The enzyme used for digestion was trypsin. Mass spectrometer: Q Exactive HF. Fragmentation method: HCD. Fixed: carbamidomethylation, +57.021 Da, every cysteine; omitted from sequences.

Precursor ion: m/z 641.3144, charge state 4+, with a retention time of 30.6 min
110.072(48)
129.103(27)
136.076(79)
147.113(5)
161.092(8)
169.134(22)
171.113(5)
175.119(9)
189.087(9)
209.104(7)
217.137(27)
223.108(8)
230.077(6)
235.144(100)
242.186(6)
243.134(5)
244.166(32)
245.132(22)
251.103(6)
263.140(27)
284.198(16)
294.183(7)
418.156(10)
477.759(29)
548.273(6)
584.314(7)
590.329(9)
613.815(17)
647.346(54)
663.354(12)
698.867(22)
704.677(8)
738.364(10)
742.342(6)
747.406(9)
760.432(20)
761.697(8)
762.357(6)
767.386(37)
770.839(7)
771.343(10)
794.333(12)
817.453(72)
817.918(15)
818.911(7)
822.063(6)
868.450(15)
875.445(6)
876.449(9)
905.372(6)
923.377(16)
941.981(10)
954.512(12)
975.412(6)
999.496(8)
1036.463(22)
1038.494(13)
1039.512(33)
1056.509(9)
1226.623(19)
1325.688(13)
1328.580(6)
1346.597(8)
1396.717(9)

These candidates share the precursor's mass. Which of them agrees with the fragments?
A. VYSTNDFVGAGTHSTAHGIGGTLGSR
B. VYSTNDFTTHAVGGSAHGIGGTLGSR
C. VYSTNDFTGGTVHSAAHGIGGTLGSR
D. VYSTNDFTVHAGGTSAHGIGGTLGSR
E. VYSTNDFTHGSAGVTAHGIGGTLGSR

VYSTNDFTTHAVGGSAHGIGGTLGSR, choice B. Ion matches (b and y): 16 for A, 22 for B, 16 for C, 16 for D and 16 for E.

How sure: very high
Fragment ions: 110.072 = immonium H, 136.076 = immonium Y, 161.092 = int. ST-CO, 171.113 = int. AV, 175.119 = y1, 189.087 = int. ST, 209.104 = int. HA, 223.108 = int. YS-CO, 230.077 = int. ND, 235.144 = a2, 245.132 = b2-H2O, 251.103 = int. YS, 263.140 = b2, 418.156 = int. STND, 477.759 = y10^2, 548.273 = y12-NH3^2, 590.329 = y6, 613.815 = y14^2, 647.346 = y7, 663.354 = y15^2, 698.867 = y16^2, 704.677 = y22^3, 738.364 = y23^3, 760.432 = y8, 767.386 = y17^2, 817.453 = y9, 817.918 = y18^2, 868.450 = y19^2, 941.981 = y20^2, 954.512 = y10, 999.496 = y21^2, 1056.509 = y22^2, 1226.623 = y14, 1325.688 = y15, 1396.717 = y16